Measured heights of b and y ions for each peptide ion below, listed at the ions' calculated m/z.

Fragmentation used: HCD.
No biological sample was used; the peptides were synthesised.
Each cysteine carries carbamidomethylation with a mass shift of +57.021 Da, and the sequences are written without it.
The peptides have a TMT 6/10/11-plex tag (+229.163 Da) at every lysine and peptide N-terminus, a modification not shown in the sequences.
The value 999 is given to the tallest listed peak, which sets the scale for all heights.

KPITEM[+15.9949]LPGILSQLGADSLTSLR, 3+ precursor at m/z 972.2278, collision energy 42
175.119 180 y1
288.203 40 y2
294.218 60 b1++
342.744 30 b2++
375.235 50 y3
399.286 60 b3++
449.810 150 b4++
476.283 50 y4
514.331 999 b5++
587.428 490 b1
587.849 509 b6++
589.367 50 y5
644.391 250 b7++
676.399 509 y6
684.481 20 b2
692.917 10 b8++
721.428 120 b9++
777.970 40 b10++
791.426 60 y7
797.565 60 b3
862.463 50 y8
898.613 50 b4
919.484 290 y9
1027.655 170 b5
1032.568 140 y10
1160.627 50 y11
1174.691 50 b6
1247.659 180 y12
1287.775 30 b7
1360.743 110 y13
1530.849 30 y15
1627.901 70 y16

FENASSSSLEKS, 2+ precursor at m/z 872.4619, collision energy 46
377.239 809 b1
463.308 450 y2
506.281 999 b2
620.324 919 b3
691.361 390 b4
705.434 150 y4
778.393 320 b5
792.466 110 y5
865.425 150 b6
879.498 80 y6
952.457 150 b7
966.531 60 y7
1039.489 150 b8
1053.562 50 y8
1124.600 70 y9
1152.573 40 b9
1281.616 40 b10

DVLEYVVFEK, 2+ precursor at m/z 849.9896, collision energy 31
345.197 679 b1
376.276 759 y1
444.266 759 b2
505.318 460 y2
557.350 679 b3
652.387 939 y3
686.392 999 b4
751.455 979 y4
948.524 969 b6
1013.587 729 y6
1047.592 779 b7
1142.630 509 y7
1194.661 220 b8
1255.714 490 y8
1323.703 290 b9
1354.782 300 y9

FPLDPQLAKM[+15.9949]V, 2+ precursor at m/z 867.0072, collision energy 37
377.239 979 b1
474.291 60 b2
516.310 20 y7++
587.375 90 b3
622.380 40 y3
678.892 10 y10++
693.417 50 y4
702.402 999 b4
734.950 90 b9++
806.501 30 y5
808.468 10 b10++
927.514 40 b6
934.559 10 y6
1031.612 150 y7
1040.598 30 b7
1111.635 30 b8
1146.639 10 y8
1356.776 40 y10

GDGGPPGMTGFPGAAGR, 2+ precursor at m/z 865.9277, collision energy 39
175.119 290 y1
232.140 110 y2
287.192 130 b1
303.178 90 y3
374.215 70 y4
402.219 999 b2
431.236 120 y5
459.240 300 b3
516.262 899 b4
528.289 649 y6
559.774 40 y12++
608.301 150 y13++
613.314 290 b5
675.357 80 y7
710.367 30 b6
732.379 220 y8
767.389 310 b7
833.426 180 y9
898.429 230 b8
964.467 90 y10
999.477 110 b9
1021.488 120 y11
1056.498 320 b10
1118.541 340 y12
1203.567 280 b11
1215.594 320 y13
1272.615 110 y14
1329.637 829 y15
1357.641 40 b13
1428.678 30 b14
1444.664 60 y16
1556.736 50 b16

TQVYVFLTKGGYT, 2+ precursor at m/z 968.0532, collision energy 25
558.345 10 b3
769.971 20 b9++
908.524 30 b12++
967.545 80 b6
968.561 999 y7

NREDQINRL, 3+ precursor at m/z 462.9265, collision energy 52
132.102 30 y1
250.661 150 b2++
288.203 60 y2
315.182 70 b3++
344.213 430 b1
372.696 999 b4++
402.246 330 y3
436.725 110 b5++
444.233 30 y7++
500.314 10 b2
515.330 20 y4
550.288 20 b7++
629.357 20 b3
643.389 50 y5
744.384 80 b4
872.442 10 b5
887.458 10 y7

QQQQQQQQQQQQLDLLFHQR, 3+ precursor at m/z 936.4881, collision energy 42
120.081 70 immonium F
175.119 529 y1
303.178 280 y2
358.229 879 b1
440.236 410 y3
486.287 999 b2
587.305 400 y4
614.346 999 b3
700.389 220 y5
742.405 819 b4
813.473 599 y6
870.463 509 b5
928.500 240 y7
998.522 290 b6
1041.584 140 y8
1126.580 150 b7
1169.643 130 y9
1254.639 50 b8
1297.701 80 y10

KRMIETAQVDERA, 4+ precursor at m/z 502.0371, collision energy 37
246.156 160 y2
248.515 40 b2+++
292.195 20 b3+++
329.889 20 b4+++
372.268 30 b2++
372.904 250 b5+++
375.199 999 y3
406.586 220 b6+++
430.265 190 b7+++
437.788 20 b3++
472.951 250 b8+++
490.226 500 y4
494.331 40 b4++
544.317 90 b10+++
558.852 240 b5++
589.294 330 y5
609.376 330 b6++
644.894 400 b7++
708.924 240 b8++
717.353 140 y6
788.390 50 y7
889.437 20 y8

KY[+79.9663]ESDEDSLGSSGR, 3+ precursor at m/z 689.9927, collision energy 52
175.119 919 y1
232.140 240 y2
294.218 130 b1++
319.172 220 y3
406.204 200 y4
415.733 60 b2++
463.226 450 y5
480.254 100 b3++
523.770 50 b4++
576.310 160 y6
581.283 420 b5++
587.428 50 b1
645.805 90 b6++
663.342 999 y7
703.318 170 b7++
778.369 90 y8
907.412 180 y9
1109.471 40 y11

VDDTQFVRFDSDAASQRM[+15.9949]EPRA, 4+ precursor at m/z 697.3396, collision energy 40
329.239 90 b1
343.209 999 y3
444.266 170 b2
472.251 50 y4
531.261 20 y9++
559.292 450 b3
566.780 50 y10++
595.822 60 b8++
619.287 20 y5
660.340 140 b4
667.810 10 y12++
669.356 20 b9++
723.357 80 b17+++
726.870 180 b10++
770.386 50 b11++
788.399 220 b5
827.899 559 b12++
863.418 130 b13++
898.936 70 b14++
935.467 60 b6
942.452 30 b15++
1006.482 30 b16++
1034.536 20 b7

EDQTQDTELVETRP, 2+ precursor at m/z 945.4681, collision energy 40
116.071 110 y1
272.172 120 y2
359.213 360 b1
373.219 779 y3
474.240 999 b2
502.262 80 y4
601.330 60 y5
602.298 390 b3
703.346 240 b4
714.414 210 y6
831.405 180 b5
843.457 50 y7
887.936 60 b13++
944.505 589 y8
946.432 470 b6
1047.479 100 b7
1059.532 110 y9
1176.522 400 b8
1187.590 70 y10
1288.638 100 y11
1289.606 190 b9
1388.674 60 b10
1416.697 180 y12
1531.724 40 y13